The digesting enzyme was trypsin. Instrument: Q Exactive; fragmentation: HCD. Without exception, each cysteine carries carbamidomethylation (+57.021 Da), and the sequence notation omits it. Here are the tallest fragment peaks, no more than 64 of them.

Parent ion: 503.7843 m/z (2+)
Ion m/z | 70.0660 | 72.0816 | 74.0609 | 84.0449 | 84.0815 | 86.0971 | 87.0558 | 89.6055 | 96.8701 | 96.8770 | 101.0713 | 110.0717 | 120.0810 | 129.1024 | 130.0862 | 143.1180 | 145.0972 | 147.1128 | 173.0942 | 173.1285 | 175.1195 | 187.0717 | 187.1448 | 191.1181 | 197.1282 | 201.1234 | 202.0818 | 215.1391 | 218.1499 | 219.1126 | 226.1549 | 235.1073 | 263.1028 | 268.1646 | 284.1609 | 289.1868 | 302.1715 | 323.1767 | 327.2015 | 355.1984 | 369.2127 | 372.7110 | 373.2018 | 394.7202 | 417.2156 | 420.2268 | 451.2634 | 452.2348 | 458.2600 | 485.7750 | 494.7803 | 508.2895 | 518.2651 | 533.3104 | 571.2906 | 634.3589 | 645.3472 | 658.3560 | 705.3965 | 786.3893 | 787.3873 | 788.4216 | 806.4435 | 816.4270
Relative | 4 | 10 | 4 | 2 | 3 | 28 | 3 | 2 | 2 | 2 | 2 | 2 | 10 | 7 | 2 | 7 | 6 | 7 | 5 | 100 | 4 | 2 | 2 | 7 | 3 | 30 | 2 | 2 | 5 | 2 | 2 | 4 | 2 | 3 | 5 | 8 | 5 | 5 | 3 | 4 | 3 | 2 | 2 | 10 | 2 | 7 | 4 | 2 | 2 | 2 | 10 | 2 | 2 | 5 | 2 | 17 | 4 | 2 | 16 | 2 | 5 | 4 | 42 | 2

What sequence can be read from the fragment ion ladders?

The precursor ion at m/z 503.7843 carries charge 2+, so its neutral mass is 1005.554 Da.

y series, C-terminal residue first, counted from water plus a proton (19.018):
y1 147.1128: +128.0950 = K
y2 218.1499: +71.0371 = A
y3 289.1868: +71.0369 = A
y4 420.2268: +131.0400 = M
y5 533.3104: +113.0836 = L/I
y6 634.3589: +101.0485 = T
y7 705.3965: +71.0376 = A
y8 806.4435: +101.0470 = T
Final y -> MH+: 200.12 = possibly L/I + S, or T + V

b ions, from the N-terminus, starting at a proton (1.007):
b2 201.1234: +200.1161 = possibly L/I + S, or T + V
b3 302.1715: +101.0481 = T

These singly charged ions give only part of the sequence: <200.1161>TATLMAAK. L = Leu or Ile.

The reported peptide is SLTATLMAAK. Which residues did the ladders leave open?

200.1161: SL, 200.116 by calculation
Whole peptide: calculated 1005.553 Da, measured 1005.554.

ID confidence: firm
Explained peaks: a2 (173.1285), y8 (806.4435), b2 (201.1234), Imm-L/I (86.0971), y6 (634.3589), y7 (705.3965), y8-H2O(2+) (394.7202), prec-H2O(2+) (494.7803), y3 (289.1868), y4 (420.2268), y1 (147.1128), y1-H2O (129.1024), y5 (533.3104), b3 (302.1715), y2 (218.1499), b3-H2O (284.1609), y9-H2O(2+) (451.2634), Imm-T (74.0609), b4-H2O (355.1984), Imm-K-NH3 (84.0815), LT-H2O internal (197.1282), LT internal (215.1391), y1-NH3 (130.0862), LT-CO internal (187.1448), ATLM internal (417.2156)